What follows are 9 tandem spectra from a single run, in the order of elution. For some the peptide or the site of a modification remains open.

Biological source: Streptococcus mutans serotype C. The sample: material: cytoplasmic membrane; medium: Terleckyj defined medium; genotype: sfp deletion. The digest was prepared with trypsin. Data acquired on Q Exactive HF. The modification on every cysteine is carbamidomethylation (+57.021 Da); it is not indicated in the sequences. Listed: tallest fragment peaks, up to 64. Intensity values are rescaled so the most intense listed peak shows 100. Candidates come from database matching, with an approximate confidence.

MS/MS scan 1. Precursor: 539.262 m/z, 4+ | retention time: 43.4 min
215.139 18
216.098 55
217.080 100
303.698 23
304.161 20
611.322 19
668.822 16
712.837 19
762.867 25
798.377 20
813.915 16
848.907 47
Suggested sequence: SQIETATSDFDREKLQ[+0.9840]ER
Confidence in the match: leaning, 80%
Measured neutral mass: 2153.019 Da
Ions assigned:
216.098 → b2
304.161 → y2
611.322 → y9 2+
668.822 → y10 2+
762.867 → y12 2+
798.377 → y13 2+
848.907 → y14 2+

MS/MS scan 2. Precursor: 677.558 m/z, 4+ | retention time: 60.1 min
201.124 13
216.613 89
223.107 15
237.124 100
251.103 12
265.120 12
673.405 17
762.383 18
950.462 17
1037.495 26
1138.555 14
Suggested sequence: TYSYYVAKN[+0.9840]SEDFTSTSSYSHIR
Confidence in the match: tentative, 50%
Next best: TYSYYVAKNSEDFTSTSSYSHIR as its M+1 isotope - doubtful, 5%
Measured neutral mass: 2706.203 Da
Ions assigned under the best match:
223.107 → int. YS-CO
237.124 → a2
251.103 → int. YS
265.120 → b2
762.383 → y6
950.462 → y8
1037.495 → y9
1138.555 → y10

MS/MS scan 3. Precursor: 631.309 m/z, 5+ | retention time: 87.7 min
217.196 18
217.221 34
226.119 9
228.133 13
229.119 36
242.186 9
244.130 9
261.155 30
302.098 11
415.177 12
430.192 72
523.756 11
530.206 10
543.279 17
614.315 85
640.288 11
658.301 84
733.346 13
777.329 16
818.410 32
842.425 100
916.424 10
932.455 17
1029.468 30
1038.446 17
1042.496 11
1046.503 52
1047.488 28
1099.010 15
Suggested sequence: ALKN[+0.9840]GEIDINSFQHYNFLNNWNKENK as its M+1 isotope
Confidence in the match: fairly confident, 90%
Measured neutral mass: 3151.509 Da (M+1 peak)
Ions assigned:
228.133 → int. IN
229.119 → int. ID
242.186 → int. LK
244.130 → y2-NH3
261.155 → y2
302.098 → int. N[+0.9840]GE
430.192 → int. KN[+0.9840]GE
523.756 → y8 2+
614.315 → b6
818.410 → y6
842.425 → b8
916.424 → y14-NH3 2+
932.455 → y7
1029.468 → y8-NH3
1046.503 → y8
1099.010 → y17 2+

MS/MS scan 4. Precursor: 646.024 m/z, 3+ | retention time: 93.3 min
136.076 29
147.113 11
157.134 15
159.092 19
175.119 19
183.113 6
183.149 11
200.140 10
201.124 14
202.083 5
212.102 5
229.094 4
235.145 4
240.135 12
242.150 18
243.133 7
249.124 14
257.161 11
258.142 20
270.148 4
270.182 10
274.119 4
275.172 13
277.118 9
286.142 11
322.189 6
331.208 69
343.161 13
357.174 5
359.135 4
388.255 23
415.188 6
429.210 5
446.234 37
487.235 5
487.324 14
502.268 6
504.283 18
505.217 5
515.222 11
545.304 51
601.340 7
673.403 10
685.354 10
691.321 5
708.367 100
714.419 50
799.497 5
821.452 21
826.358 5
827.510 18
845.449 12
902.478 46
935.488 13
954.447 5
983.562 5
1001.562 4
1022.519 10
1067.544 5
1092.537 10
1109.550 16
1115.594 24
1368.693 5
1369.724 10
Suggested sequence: KLDFPIISSNIYVN[+0.9840]GVR
Confidence in the match: confident, 99%
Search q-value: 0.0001
Source protein: 5'-nucleotidase C-terminal domain-containing protein (IGS65_002255, A0AAX1K3E7)
Species: Streptococcus mutans
Measured neutral mass: 1935.050 Da
Ions assigned:
136.076 → immonium Y
175.119 → y1
183.113 → int. IS-H2O
201.124 → int. IS
202.083 → int. SN
257.161 → y2-NH3
331.208 → y3
429.210 → y4-NH3
446.234 → y4
504.283 → b4
545.304 → y5
601.340 → b5
708.367 → y6
714.419 → b6
821.452 → y7
827.510 → b7
935.488 → y8
983.562 → b9-H2O
1001.562 → b9
1022.519 → y9
1092.537 → y10-NH3
1109.550 → y10
1115.594 → b10

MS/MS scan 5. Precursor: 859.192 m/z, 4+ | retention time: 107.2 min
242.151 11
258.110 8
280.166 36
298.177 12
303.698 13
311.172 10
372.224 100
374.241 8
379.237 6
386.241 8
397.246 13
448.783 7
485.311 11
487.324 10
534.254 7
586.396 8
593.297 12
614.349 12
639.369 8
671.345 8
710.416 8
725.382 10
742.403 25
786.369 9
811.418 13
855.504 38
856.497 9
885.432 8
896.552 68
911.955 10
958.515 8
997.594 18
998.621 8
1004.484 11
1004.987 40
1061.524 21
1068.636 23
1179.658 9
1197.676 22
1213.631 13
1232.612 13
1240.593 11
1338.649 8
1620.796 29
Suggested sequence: KDPSTAADVFSLPHDQLGQ[+0.9840]LVDSGVIQEIPQK
Confidence in the match: leaning, 75%
Next best: KDPSTAADVFSLPHDQ[+0.9840]LGQLVDSGVIQEIPQK - doubtful, 10%
Source protein: Maltose/maltodextrin ABC transporter, sugar-binding protein MalX (malX, Q8DT28)
Species: Streptococcus mutans
Measured neutral mass: 3432.739 Da
Ions assigned under the best match:
242.151 → int. QL
258.110 → int. QE
280.166 → int. SLP-H2O
298.177 → int. SLP
372.224 → y3
485.311 → y4
614.349 → y5
671.345 → b7
725.382 → y6-NH3
742.403 → y6
786.369 → b8
855.504 → y7
885.432 → b9
911.955 → b17 2+
1004.987 → b19 2+
1061.524 → b20 2+
1213.631 → y11
1232.612 → b12
1240.593 → b24 2+

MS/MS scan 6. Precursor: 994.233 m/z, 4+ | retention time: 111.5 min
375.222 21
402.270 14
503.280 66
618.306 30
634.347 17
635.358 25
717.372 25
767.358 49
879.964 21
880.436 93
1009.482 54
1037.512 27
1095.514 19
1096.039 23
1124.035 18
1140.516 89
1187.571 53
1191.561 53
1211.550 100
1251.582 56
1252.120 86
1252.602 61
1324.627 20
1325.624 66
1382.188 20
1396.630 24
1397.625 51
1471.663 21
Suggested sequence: AMAELNHPNIVAIRDIGEEDGQQFLAMEYVDGADLK as its M+1 isotope
Confidence in the match: leaning, 70%
Next best: AMAELNHPNIVAIRDIGEEDGQQ[+0.9840]FLAMEYVDGADLK - doubtful, 5%; AMAELNHPN[+0.9840]IVAIRDIGEEDGQQFLAMEYVDGADLK - doubtful, 5%
Source protein: Serine/threonine-protein kinase StkP (pknB, A0AAX1K050)
Species: Streptococcus mutans
Measured neutral mass: 3972.903 Da (M+1 peak)
Ions assigned under the best match:
375.222 → y3
503.280 → y5
618.306 → y6
717.372 → y7
879.964 → b16 2+
880.436 → y8
1009.482 → y9
1037.512 → b19 2+
1140.516 → y10
1187.571 → b22 2+
1211.550 → y11
1324.627 → y12
1325.624 → y12 M+1

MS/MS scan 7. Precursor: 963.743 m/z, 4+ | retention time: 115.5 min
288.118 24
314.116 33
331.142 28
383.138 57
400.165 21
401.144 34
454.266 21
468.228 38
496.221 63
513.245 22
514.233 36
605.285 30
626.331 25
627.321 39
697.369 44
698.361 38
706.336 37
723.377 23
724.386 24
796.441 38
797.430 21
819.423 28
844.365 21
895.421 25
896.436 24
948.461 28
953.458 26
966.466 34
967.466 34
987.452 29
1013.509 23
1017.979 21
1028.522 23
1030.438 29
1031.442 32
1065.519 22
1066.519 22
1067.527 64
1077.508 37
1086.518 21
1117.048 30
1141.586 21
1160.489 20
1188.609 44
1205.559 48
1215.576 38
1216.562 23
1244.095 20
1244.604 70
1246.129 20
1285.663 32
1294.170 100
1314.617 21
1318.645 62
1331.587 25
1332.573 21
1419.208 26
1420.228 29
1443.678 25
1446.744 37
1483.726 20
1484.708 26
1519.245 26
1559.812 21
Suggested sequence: QMASILAVAESYPDLKANQNFLKLQEELTNTENK as its M+1 isotope
Confidence in the match: fairly confident, 90%
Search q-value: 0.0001
Source protein: LemA family protein (lemA, Q93D94)
Species: Streptococcus mutans
Measured neutral mass: 3850.943 Da (M+1 peak)
Ions assigned:
288.118 → int. AES
314.116 → b3-NH3
331.142 → b3
400.165 → b4-H2O
401.144 → b4-NH3
454.266 → int. PDLK
513.245 → b5-H2O
514.233 → b5-NH3
605.285 → y5
626.331 → b6-H2O
627.321 → b6-NH3
697.369 → b7-H2O
698.361 → b7-NH3
706.336 → y6
796.441 → b8-H2O
797.430 → b8-NH3
819.423 → y7
948.461 → y8
1067.527 → y18 2+
1077.508 → y9
1205.559 → y10
1285.663 → y22-NH3 2+
1294.170 → y22 2+
1318.645 → y11
1419.208 → y24 2+
1446.744 → y12
1483.726 → y25 2+
1519.245 → y26 2+
1559.812 → y13

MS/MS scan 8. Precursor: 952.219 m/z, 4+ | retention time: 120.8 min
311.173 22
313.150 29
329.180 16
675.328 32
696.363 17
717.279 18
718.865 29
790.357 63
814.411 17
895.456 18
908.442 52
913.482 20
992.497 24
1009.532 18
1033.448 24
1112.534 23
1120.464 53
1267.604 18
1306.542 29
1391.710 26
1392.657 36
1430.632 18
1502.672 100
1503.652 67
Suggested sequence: KSATNFEITVSNVPNTISGIMVPVWSDQN[+0.9840]GQDDIK
Confidence in the match: doubtful, 30%
Next best: KSATNFELTVSNVPNTISGIMVPVWSDQN[+0.9840]GQDDIK - doubtful, 30%
Measured neutral mass: 3804.847 Da
Ions assigned under the best match:
311.173 → int. NVP
313.150 → int. PNT
329.180 → int. NTI
675.328 → y6
696.363 → b13 2+
790.357 → y7
992.497 → b9
1033.448 → y9
1120.464 → y10
1306.542 → y11
1391.710 → b13
1502.672 → y13

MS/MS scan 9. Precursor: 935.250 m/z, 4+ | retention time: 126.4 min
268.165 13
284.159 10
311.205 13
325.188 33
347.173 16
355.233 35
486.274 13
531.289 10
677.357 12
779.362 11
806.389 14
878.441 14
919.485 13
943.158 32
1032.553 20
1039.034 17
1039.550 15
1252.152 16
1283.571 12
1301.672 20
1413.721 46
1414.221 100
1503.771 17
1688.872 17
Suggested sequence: LIQAFAPGIPQVYYVGFLAGKN[+0.9840]DLELLESTKEGR
Confidence in the match: tentative, 40%
Next best: LIQAFAPGIPQVYYVGFLAGKNDLELLESTKEGR as its M+1 isotope - doubtful, 30%; LIQAFAPGIPQ[+0.9840]VYYVGFLAGKNDLELLESTKEGR - doubtful, 20%
Source protein: Sucrose phosphorylase (gtfA, P10249)
Species: Streptococcus mutans
Measured neutral mass: 3736.971 Da
Ions assigned under the best match:
268.165 → int. PGI
325.188 → int. PQV
347.173 → int. QAF
355.233 → b3
677.357 → y6
806.389 → y7
919.485 → y8
943.158 → y25 3+
1032.553 → y9
1039.550 → y19 2+
1252.152 → y22 2+
1301.672 → y23 2+
1414.221 → y25 2+